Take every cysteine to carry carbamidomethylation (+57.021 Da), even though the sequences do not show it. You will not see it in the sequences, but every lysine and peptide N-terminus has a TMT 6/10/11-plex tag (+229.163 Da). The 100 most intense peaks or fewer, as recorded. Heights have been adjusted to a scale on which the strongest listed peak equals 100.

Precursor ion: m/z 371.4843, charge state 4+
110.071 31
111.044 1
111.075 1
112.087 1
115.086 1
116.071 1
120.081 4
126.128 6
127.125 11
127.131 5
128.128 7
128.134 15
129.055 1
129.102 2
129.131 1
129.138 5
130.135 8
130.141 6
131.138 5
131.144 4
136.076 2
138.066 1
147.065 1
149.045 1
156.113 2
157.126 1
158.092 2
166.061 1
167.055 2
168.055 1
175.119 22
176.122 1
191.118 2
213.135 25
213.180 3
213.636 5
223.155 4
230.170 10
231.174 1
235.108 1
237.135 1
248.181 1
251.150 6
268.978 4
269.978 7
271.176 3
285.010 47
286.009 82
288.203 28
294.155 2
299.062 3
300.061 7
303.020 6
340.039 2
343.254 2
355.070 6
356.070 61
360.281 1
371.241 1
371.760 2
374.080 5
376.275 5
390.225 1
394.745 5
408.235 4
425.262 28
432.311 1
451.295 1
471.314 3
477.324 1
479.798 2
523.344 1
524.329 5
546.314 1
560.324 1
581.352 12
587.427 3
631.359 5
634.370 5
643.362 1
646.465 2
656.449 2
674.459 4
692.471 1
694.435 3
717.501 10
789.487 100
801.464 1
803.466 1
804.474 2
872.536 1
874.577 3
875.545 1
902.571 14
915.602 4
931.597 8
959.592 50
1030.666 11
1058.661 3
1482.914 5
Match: KSDLGVHLR
ID confidence: 99%
Modified residues: only the fixed ones; Calculated mass: 1481.9084 Da; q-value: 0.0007; Organism: Homo sapiens
Fragment ions: 110.07 [immonium H], 111.08 [immonium H isotope], 112.09 [immonium R-NH3], 126.13 [reporter], 127.13 [reporter], 127.13 [reporter], 128.13 [reporter], 128.13 [reporter], 129.13 [reporter], 129.14 [reporter], 130.14 [reporter], 130.14 [reporter], 131.14 [reporter], 131.14 [reporter], 158.09 [y1-NH3], 175.12 [y1], 176.12 [y1 isotope], 213.14 [y3²⁺], 213.64 [y3²⁺ isotope], 223.16 [int. HL-CO], 230.17 [cleaved tag], 231.17 [cleaved tag isotope], 237.14 [int. VH], 251.15 [int. HL], 271.18 [y2-NH3], 288.20 [y2], 294.16 [int. GVH], 408.24 [y3-NH3], 425.26 [y3], 524.33 [y4], 581.35 [y5], 587.43 [b1], 646.47 [a2], 656.45 [b2-H2O], 674.46 [b2], 694.44 [y6], 789.49 [b3], 874.58 [a4], 902.57 [b4], 931.60 [a5], 959.59 [b5], 1030.67 [a6], 1058.66 [b6], 1482.91 [prec]

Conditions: Source species: Homo sapiens. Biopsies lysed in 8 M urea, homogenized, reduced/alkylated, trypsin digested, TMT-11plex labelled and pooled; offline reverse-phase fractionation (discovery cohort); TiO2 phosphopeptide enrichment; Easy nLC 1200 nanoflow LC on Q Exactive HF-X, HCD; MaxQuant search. Conditions of this sample: material: esophageal biopsy; multiplexed: Barrett's esophagus, paired adjacent normal and non-Barrett's control biopsies. The protease here was trypsin. Acquisition instrument: Q Exactive HF-X. Processing: isotope clusters collapsed and converted to charge 1; other peaks left as measured.